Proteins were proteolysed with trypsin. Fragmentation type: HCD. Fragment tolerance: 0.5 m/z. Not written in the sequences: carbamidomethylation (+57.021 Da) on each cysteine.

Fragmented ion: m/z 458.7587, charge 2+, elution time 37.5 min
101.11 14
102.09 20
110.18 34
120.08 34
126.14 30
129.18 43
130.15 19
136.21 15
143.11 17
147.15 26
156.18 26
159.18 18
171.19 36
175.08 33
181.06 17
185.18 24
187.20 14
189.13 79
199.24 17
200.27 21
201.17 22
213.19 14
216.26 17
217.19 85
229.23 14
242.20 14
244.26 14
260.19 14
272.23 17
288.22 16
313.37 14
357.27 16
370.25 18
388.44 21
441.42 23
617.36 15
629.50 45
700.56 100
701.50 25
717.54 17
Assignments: 129.18 -> y1-H2O | 147.15 -> y1 | 189.13 -> a2 | 199.24 -> b2-H2O | 217.19 -> b2 | 242.20 -> y2-H2O | 260.19 -> a3 or y2 | 288.22 -> b3 | 370.25 -> y3-H2O | 388.44 -> y3 | 629.50 -> y6 | 700.56 -> y7 | 701.50 -> y7 iso1
Hits:
  SEAGLAQLK (99%)
Monoisotopic mass: 915.5025 Da
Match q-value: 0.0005
Source protein: Uncharacterized protein (DR_0458, Q9RX57)